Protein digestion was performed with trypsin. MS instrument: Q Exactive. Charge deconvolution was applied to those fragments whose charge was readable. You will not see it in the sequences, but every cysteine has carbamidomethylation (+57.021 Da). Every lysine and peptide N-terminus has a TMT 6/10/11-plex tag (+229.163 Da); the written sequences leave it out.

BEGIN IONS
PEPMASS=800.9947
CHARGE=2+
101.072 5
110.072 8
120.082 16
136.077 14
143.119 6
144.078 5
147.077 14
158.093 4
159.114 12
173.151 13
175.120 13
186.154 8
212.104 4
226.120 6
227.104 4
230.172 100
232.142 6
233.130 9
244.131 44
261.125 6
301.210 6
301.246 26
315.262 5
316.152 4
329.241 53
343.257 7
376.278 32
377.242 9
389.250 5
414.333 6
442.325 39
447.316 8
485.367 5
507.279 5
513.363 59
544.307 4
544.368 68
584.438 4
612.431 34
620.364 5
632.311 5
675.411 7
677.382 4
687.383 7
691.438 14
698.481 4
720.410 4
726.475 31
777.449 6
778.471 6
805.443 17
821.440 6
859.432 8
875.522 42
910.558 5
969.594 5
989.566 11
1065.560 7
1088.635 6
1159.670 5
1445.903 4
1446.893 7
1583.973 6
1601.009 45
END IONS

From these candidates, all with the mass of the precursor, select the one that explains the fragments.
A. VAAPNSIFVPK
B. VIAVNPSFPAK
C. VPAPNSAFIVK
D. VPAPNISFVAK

Choose B, VIAVNPSFPAK. b and y ions matched to peaks: 2 for A, 15 for B, 2 for C and 3 for D.

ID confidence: firm, 99%
Labelled peaks:
120.082: imm. F
212.104: internal NP
230.172: cleaved tag
301.246: a1
329.241: b1
376.278: y1
414.333: a2
442.325: b2
447.316: y2
485.367: a3
513.363: b3
544.368: y3
584.438: a4
612.431: b4
691.438: y4
698.481: a5
726.475: b5
778.471: y5
875.522: y6
910.558: b7
989.566: y7
1088.635: y8
1159.670: y9